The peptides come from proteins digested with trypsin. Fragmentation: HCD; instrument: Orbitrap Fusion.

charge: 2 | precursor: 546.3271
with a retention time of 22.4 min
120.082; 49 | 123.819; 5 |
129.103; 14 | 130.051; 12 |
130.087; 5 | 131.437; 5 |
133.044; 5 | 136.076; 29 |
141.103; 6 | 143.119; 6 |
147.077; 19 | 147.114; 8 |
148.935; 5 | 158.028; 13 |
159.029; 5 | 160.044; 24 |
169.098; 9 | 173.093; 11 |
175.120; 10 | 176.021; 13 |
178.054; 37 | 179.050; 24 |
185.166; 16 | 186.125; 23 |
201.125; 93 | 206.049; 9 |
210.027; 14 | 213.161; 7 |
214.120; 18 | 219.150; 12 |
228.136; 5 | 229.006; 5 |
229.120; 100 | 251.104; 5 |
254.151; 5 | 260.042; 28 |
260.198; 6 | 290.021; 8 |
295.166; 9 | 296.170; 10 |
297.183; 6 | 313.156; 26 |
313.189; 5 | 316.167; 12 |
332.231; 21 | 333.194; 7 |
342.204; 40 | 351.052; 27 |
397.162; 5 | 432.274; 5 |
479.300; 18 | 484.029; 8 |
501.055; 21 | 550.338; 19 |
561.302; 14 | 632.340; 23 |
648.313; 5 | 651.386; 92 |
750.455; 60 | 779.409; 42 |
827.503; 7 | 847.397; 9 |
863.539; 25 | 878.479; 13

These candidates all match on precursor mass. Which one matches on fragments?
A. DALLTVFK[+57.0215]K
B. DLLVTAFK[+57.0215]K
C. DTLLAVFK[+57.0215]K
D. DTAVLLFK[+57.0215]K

B.

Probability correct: 90%
Assigned peaks: 147.114 y1, 332.231 y2, 479.300 y3, 550.338 y4, 651.386 y5, 750.455 y6, 863.539 y7, 432.274 y7++, 229.120 b2, 342.204 b3, 129.103 y1-H2O, 130.087 y1-NH3, 201.125 a2, 173.093 int TA, 185.166 int LV-CO, 213.161 int LV, 333.194 int FK[+57.0215], 120.082 Imm-F